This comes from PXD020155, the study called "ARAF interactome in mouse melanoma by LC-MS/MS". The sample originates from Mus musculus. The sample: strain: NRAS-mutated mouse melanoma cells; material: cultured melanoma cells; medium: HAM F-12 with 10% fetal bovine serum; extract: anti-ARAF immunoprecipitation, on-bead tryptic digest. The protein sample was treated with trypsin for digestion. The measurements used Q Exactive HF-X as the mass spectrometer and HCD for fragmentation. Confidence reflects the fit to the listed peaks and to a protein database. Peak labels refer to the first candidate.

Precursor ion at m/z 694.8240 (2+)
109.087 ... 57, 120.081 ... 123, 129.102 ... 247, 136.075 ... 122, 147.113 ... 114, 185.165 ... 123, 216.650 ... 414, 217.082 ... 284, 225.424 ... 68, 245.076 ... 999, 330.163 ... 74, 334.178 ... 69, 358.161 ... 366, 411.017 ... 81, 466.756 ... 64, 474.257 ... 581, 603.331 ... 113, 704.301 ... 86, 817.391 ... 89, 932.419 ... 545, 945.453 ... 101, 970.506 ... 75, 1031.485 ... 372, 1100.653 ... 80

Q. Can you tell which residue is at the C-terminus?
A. The residue is lysine (K).

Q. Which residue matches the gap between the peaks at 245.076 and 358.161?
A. The interval measures 113.085 and matches leucine or isoleucine (L/I), residue mass 113.084.

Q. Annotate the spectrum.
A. y1 147.113 | y4 474.257 | y6 704.301 | y7 817.391 | y8 932.419 | y9 1031.485 | b2 245.076 | b3 358.161 | y1-18 129.102 | a2 217.082 | a3 330.163

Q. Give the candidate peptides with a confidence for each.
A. {"DEIVDIDDPETK": "near certain, 99%"}